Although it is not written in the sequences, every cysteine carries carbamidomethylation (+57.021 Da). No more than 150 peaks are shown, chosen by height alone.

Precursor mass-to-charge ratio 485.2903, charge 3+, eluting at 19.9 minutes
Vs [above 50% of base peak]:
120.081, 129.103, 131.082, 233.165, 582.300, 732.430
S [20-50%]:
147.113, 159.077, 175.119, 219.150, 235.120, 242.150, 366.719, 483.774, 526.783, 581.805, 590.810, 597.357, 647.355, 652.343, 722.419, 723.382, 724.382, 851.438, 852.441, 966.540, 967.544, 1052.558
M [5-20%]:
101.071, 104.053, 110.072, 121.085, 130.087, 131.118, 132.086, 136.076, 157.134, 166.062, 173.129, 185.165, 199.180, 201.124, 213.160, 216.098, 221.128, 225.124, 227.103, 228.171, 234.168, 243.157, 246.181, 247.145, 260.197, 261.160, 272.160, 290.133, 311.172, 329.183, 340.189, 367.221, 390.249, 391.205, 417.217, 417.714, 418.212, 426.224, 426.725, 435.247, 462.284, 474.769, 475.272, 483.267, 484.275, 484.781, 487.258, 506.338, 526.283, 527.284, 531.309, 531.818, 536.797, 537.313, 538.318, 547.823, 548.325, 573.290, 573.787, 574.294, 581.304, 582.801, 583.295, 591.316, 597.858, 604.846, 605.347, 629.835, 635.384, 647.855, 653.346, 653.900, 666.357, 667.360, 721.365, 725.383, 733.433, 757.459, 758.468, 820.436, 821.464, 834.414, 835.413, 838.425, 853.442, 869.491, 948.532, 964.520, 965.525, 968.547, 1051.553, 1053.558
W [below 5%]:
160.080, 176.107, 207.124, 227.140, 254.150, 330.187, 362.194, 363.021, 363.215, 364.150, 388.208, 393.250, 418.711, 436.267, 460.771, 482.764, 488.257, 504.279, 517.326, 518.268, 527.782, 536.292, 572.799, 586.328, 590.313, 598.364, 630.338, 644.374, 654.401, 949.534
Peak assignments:
y1 +K 147.113
y2 +V 246.181
y3 +F 393.250
y4 +I 506.338
y6 +PE 732.430
y6++ 366.719
y7 +H 869.491
y7++ 435.247
y8 +P 966.540
y9++ +K 547.823
y10++ +V 597.357
y11++ +I 653.900
y11+++ 436.267
b2 +FI 261.160
b8 948.532
b8++ 474.769
b9++ +I 531.309
b10++ +F 604.846
y1-H2O 129.103
y1-NH3 130.087
y2-H2O 228.171
a2 233.165
int PEI 340.189
int KPH 363.215
int VKPH 462.284
int PEIF 487.258
int PEIFV 586.328
int PHPEIF 721.365
imm H 110.072
imm F 120.081
imm F 13C 121.085
a2 13C 234.168
y6++ 13C 367.221
b8++ 13C 475.272
int PEIF 13C 488.257
y9++ 13C 548.325
y10++ 13C 597.858
y10++ 13C2 598.364
b10++ 13C 605.347
y11++ 13C 654.401
y6 13C 733.433
b8 13C 949.534
y8 13C 967.544
y8 13C2 968.547
Potential peptides:
#1 FIVKPHPEIFVK: 99%
Theoretical neutral mass: 1452.8493 Da
Precursor error: -0.2 ppm
Share of listed intensity explained: 36%
Bonds covered: 10 of 11
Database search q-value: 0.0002
Protein: tRNA sulfurtransferase (thiI, Q9KTK8)
Location: 3-14
Residues whose order the peaks leave open: P7-E8
Likely interfering peptide: SALQSLQGEFSKR (3+, m/z 484.26): b2 159.077, y1 175.119, b3 272.160, y3 390.249, y4 537.313, y5 666.357, y6 723.382, y7 851.438, y8 964.520, y9 1051.553

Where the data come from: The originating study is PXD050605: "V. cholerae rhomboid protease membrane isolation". Sample from Vibrio cholerae O1 biovar El Tor str. N16961. Sample conditions: strain: N16961; material: membrane fraction; fraction: gel band 10. Enzyme: trypsin. The instrument used was Orbitrap Fusion Lumos.